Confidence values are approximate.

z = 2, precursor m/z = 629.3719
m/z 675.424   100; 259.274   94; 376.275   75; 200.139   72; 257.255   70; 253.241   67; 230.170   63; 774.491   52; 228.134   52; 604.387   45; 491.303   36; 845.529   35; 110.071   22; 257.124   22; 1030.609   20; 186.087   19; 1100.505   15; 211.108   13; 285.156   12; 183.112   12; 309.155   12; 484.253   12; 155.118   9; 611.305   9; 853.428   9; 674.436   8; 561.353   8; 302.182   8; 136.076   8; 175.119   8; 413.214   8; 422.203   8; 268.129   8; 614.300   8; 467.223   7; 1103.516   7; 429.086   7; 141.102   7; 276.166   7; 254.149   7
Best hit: NLGQAVALDK[TMT6plex]
Probability correct: 99%
Not ruled out: nothing close
Mods: a TMT 6/10/11-plex tag on K10; Calculated monoisotopic mass: 1256.7291 Da; Precursor mass error: +0.1 ppm; Explained intensity: 61%; Cleavages seen: 8 of 9; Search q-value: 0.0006; Protein match: Poly [ADP-ribose] polymerase (MGAL_10B083871, A0A8B6CDI4); Protein positions: 737-746; Taxon: Mytilus galloprovincialis; Order not fixed by the main ion series: N1-L2
Labelled peaks: 186.087 (int. GQ), 200.139 (a2), 211.108 (b2-NH3), 228.134 (b2), 230.170 (cleaved tag), 257.124 (int. GQA), 268.129 (b3-NH3), 285.156 (b3), 376.275 (y1), 413.214 (b4), 467.223 (b5-NH3), 484.253 (b5), 491.303 (y2), 604.387 (y3), 675.424 (y4), 774.491 (y5), 845.529 (y6), 1030.609 (y8)

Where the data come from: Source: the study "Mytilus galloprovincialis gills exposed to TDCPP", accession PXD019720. Species sampled: Mytilus galloprovincialis. Experimental condition: run type: fraction series; material: gills; mixed conditions: control, solvent control (acetone) and TDCPP 10 µg/L at 7 and 28 days; extract: high pH reversed-phase peptide fraction; fraction: fraction 3. Protease used: trypsin. Instrument of acquisition: LTQ Orbitrap Elite.